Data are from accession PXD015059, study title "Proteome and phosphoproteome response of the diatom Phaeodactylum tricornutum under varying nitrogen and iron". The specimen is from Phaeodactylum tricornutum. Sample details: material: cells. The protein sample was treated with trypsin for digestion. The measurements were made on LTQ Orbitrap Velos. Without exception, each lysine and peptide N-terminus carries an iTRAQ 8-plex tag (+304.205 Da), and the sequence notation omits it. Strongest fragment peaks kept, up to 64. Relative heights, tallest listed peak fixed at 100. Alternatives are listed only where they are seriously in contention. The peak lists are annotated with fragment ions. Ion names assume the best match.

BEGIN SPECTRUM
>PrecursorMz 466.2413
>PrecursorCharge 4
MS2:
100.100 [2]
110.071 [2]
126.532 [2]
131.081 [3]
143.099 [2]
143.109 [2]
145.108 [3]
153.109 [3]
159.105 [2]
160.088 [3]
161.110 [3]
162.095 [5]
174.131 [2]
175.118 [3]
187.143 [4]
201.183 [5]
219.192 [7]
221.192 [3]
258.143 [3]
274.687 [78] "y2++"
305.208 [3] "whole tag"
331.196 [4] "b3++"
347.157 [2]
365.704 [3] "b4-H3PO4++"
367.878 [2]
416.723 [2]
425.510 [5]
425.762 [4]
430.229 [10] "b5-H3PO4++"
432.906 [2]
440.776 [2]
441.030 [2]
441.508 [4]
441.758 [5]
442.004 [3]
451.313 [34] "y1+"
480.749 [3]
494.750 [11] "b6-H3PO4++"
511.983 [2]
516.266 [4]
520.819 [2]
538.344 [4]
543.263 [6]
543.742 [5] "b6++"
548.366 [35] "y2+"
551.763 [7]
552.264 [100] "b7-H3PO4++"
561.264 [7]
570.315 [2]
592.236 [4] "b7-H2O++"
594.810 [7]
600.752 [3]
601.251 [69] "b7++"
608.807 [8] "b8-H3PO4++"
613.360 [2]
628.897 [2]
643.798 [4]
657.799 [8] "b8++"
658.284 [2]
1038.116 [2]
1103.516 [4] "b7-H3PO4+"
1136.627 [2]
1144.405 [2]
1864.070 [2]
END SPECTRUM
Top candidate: RAES[+79.9663]EEDIPK (secure, 99%)
Chemical formula: C62[13C]14H129N20[15N]2O29P | Theoretical neutral mass: 1860.9444 Da | Precursor mass error: -4.4 ppm | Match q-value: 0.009 | Protein match: Plus3 domain-containing protein (PHATRDRAFT_38931, B7G787) | Location: 296-305 | Taxon: Phaeodactylum tricornutum | Residues whose order the peaks leave open: R1-E3, S4-E6